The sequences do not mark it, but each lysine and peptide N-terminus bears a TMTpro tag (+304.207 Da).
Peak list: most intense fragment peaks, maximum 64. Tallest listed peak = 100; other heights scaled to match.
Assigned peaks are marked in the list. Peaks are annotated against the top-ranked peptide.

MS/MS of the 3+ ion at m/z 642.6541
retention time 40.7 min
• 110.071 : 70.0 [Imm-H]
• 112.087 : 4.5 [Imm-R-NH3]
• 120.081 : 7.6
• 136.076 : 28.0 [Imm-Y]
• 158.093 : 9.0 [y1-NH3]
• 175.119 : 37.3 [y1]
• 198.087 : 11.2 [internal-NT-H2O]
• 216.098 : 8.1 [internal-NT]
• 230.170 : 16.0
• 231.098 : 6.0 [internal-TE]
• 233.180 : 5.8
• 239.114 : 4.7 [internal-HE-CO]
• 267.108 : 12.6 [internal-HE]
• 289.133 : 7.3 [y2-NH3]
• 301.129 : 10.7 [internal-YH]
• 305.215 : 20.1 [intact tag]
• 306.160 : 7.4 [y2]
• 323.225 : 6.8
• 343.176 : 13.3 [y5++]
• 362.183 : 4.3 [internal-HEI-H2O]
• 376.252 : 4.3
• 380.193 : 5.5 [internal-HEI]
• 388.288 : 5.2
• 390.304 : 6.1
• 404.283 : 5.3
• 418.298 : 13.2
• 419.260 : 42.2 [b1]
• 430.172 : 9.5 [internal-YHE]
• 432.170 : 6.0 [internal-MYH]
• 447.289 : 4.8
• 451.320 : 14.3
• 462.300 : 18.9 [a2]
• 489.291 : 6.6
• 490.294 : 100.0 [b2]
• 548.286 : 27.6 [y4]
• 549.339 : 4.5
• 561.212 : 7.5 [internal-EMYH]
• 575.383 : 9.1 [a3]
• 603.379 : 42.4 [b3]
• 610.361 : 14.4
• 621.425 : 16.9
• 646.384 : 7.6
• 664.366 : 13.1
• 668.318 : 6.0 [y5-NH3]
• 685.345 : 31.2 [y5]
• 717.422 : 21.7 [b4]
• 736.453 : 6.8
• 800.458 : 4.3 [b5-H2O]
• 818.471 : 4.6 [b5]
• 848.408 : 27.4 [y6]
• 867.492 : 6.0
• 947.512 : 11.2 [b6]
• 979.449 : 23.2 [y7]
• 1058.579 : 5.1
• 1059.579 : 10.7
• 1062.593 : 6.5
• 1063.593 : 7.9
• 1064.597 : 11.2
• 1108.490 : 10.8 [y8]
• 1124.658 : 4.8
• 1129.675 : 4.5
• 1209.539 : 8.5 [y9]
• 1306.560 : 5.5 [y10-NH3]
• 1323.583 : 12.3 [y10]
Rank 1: NAINTEMYHEIMR (almost certain)
Modified residues: only the fixed ones; Chemical formula: C76[13C]7H133N21[15N]2O25S2; Intensity explained: 76%; Backbone bonds with an ion: 11 of 12; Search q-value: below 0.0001

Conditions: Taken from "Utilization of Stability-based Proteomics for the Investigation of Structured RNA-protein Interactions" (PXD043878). Origin (species): Homo sapiens. Recorded for this sample: strain: LNCaP; material: nuclear lysate. The digestion used trypsin. Mass spectrometer Orbitrap Exploris 480, fragmentation HCD.